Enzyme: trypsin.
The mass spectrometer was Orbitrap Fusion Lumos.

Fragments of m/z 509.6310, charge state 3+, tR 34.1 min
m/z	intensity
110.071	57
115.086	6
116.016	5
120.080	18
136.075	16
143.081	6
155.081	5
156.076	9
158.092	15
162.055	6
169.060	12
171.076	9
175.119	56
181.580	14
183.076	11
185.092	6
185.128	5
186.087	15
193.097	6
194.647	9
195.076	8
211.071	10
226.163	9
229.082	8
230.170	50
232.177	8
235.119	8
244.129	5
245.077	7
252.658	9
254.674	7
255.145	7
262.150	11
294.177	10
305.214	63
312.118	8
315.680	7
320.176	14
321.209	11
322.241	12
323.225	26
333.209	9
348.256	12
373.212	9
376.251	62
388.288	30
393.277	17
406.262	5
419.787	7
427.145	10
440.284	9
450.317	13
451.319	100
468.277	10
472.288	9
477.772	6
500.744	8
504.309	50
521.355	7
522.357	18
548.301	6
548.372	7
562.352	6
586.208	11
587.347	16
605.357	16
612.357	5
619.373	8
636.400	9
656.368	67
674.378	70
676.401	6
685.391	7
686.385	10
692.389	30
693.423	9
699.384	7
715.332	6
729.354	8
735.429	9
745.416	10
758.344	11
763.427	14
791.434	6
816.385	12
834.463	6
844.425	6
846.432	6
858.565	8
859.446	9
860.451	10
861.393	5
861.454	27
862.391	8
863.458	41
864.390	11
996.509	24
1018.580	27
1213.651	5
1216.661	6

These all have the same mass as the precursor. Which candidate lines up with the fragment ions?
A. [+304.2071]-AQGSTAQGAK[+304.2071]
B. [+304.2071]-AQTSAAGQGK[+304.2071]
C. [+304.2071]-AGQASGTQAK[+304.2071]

[+304.2071]-AQTSAAGQGK[+304.2071], choice B.

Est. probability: 0.99
Interpreted peaks: 226.16 [y1^2] | 254.67 [y2^2] | 305.21 [cleaved tag] | 348.26 [a1] | 376.25 [b1] | 451.32 [y1] | 504.31 [b2] | 587.35 [b3-18] | 605.36 [b3] | 619.37 [y3-17] | 636.40 [y3] | 674.38 [b4-18] | 676.40 [y4-17] | 692.39 [b4] | 693.42 [y4] | 735.43 [a5] | 745.42 [b5-18] | 763.43 [b5] | 834.46 [b6]